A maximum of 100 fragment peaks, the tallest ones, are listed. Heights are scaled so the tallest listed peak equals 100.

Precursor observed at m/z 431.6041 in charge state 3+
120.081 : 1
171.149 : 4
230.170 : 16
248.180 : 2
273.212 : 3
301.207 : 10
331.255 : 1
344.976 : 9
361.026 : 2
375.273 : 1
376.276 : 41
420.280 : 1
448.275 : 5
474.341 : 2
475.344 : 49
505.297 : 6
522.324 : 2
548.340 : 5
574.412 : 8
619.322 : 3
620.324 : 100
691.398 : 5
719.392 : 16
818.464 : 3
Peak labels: 120.081 immonium F; 230.170 whole tag; 273.212 a1; 301.207 b1; 376.276 y1; 420.280 a2; 448.275 b2; 475.344 y2; 505.297 b3; 574.412 y3; 620.324 b4; 691.398 a5; 719.392 b5; 818.464 b6
Call: [+229.1629]-AFGDVVVK[+229.1629]
Posterior probability: 0.99
Molecular formula: C55[13C]8H103N11[15N]2O15; Share of listed intensity explained: 89%; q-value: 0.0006; Source protein: Receptor-type tyrosine-protein phosphatase C (PTPRC, P08575); Protein positions: 775-782; Measured neutral mass: 1291.790 Da; Order not shown by the fragments: none

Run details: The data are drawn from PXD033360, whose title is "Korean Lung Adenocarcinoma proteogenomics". Organism(s): Homo sapiens. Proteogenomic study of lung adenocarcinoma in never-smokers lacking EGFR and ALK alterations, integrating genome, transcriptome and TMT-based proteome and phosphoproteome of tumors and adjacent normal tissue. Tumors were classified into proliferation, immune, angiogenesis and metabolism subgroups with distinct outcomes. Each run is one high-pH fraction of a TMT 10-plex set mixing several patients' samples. Experimental condition: material: lung tissue; clinical group: never-smoker lung adenocarcinoma without EGFR or ALK alteration; extract: tryptic peptides, high-pH reversed-phase fraction, global proteome; fraction: 9. Digestion protease: trypsin. The measurements used Q Exactive as the mass spectrometer and HCD for fragmentation.